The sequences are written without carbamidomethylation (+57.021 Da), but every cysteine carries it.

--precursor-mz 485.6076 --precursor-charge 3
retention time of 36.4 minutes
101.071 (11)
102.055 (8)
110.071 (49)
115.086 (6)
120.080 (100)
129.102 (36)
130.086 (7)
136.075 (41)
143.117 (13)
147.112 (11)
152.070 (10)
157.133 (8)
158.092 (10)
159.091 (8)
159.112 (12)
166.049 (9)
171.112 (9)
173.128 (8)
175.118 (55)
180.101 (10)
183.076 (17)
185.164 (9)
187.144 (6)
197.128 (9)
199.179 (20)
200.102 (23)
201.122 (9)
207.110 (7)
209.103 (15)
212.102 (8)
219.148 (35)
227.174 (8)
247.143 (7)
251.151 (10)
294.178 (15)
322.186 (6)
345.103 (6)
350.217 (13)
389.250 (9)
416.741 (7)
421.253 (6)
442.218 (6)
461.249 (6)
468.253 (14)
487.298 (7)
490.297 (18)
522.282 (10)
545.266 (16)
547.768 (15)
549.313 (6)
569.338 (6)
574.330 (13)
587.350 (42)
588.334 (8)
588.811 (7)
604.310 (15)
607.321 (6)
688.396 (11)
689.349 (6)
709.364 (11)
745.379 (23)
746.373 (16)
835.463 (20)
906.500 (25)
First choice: AQVLHAFTPTTIR - 99%
PTMs: none; Theoretical neutral mass: 1453.8041 Da; Mass error: -2.2 ppm; Matched intensity: 49%; From protein: Naphthoate synthase (PTTT1_LOCUS20832, A0A8J9TBY2); Protein positions: 63-75; Order not shown by the fragments: A1-Q2, V3-L4, T11-I12
Peak identities:
120.080 → F immonium
175.118 → y1
110.071 → H immonium
587.350 → y5
906.500 → y8
200.102 → b2
835.463 → y7
490.297 → y4
183.076 → b2-NH3
294.178 → y5^2+
209.103 → int(HA)
350.217 → int(VLH)
688.396 → y6
101.071 → Q immonium
158.092 → y1-NH3
251.151 → int(LH)
522.282 → y9^2+
389.250 → y3
421.253 → int(VLHA)
549.313 → b5
322.186 → int(LHA)
569.338 → y5-H2O

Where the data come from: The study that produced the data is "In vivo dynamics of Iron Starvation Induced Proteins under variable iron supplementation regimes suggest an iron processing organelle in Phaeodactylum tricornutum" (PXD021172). Material from Phaeodactylum tricornutum was analysed. Conditions of this sample: material: cells. Cleaved with trypsin. Instrument used: Q Exactive Plus.